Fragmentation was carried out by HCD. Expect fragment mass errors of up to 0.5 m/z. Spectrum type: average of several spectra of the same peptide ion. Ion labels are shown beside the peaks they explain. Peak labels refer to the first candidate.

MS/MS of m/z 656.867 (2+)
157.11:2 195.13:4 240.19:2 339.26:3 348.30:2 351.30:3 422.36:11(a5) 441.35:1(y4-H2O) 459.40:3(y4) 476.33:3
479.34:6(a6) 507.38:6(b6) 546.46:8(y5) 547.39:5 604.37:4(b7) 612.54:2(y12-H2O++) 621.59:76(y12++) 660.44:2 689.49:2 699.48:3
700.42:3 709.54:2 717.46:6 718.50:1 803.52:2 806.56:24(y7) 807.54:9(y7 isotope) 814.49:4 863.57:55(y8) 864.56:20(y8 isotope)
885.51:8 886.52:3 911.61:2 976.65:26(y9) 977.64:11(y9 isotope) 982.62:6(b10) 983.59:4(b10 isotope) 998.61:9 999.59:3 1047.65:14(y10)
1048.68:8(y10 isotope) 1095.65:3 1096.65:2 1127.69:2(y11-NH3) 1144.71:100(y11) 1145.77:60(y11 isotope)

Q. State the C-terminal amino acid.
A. K = lysine.

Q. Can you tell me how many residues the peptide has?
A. 13 amino acid residues.

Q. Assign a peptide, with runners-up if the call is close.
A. APPALGPYSQAIK
How sure: 0.99

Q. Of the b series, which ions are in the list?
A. b6, b7 and b10.